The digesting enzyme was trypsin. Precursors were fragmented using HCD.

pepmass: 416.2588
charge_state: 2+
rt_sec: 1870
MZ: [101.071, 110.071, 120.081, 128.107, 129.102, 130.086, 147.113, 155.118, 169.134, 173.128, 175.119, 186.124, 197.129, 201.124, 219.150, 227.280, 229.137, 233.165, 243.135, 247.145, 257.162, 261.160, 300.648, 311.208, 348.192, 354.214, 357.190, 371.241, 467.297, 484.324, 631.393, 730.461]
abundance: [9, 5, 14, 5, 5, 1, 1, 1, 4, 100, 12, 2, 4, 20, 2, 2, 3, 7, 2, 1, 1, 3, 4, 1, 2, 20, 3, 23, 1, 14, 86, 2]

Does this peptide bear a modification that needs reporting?
No modification to report.

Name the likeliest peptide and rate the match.
TVFLPVR
Confidence in the match: 99%

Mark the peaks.
175.119: y1; 371.241: y3; 484.324: y4; 631.393: y5; 730.461: y6; 201.124: b2; 348.192: b3; 257.162: y2-NH3; 354.214: y3-NH3; 467.297: y4-NH3; 173.128: a2; 169.134: internal-PV-CO; 197.129: internal-PV; 219.150: internal-VF-CO; 233.165: internal-FL-CO; 247.145: internal-VF; 261.160: internal-FL; 120.081: imm F

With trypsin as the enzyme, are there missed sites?
There are none.